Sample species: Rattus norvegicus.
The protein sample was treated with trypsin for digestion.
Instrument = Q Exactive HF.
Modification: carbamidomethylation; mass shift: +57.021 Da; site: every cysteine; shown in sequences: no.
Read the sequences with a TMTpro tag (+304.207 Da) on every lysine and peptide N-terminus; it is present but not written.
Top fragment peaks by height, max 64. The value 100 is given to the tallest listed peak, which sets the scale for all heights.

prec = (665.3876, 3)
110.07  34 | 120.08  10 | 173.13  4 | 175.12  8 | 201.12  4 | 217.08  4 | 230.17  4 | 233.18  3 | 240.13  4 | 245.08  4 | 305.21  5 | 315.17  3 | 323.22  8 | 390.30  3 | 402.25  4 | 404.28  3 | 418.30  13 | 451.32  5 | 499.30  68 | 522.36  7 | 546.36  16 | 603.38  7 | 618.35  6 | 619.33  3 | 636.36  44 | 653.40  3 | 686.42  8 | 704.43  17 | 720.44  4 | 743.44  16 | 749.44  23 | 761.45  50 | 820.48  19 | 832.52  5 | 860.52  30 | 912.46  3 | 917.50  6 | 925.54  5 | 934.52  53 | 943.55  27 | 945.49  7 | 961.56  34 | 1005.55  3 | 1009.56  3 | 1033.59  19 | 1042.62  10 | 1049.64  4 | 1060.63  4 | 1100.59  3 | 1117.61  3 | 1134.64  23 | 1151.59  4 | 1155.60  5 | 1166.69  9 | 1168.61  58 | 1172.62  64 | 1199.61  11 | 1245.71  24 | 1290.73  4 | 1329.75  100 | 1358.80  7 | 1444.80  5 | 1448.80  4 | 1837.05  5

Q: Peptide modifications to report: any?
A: Nope.

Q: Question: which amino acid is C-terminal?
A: It is arginine (R).

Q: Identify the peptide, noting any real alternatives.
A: LQGTGVTVNALHPGVAR (confident)

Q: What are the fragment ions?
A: y5 at 499.30 | y9 at 934.52 | b5 at 761.45 | y6 at 636.36 | b7 at 961.56 | H immonium at 110.07 | b6 at 860.52 | b7-H2O at 943.55 | b10 at 1245.71 | y11 at 1134.64 | y7 at 749.44 | y8 at 820.48 | y10 at 1033.59 | b4 at 704.43 | b2 at 546.36 | b5-H2O at 743.44 | b1 at 418.30 | b8-H2O at 1042.62 | b4-H2O at 686.42 | y1 at 175.12 | b3 at 603.38 | b11 at 1358.80 | y9-NH3 at 917.50 | a6 at 832.52 | intact tag at 305.21 | b8 at 1060.63 | int VT at 201.12 | int VT-CO at 173.13 | y4 at 402.25 | y13 at 1290.73 | y15 at 1448.80 | int TVN at 315.17 | y6-NH3 at 619.33 | a1 at 390.30 | y11-NH3 at 1117.61

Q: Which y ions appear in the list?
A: y1, y4, y5, y6, y7, y8, y9, y10, y11, y13 and y15.

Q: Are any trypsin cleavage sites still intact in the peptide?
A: Zero missed sites.

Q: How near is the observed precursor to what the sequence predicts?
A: The expected m/z is 665.3871, making the error +0.8 ppm.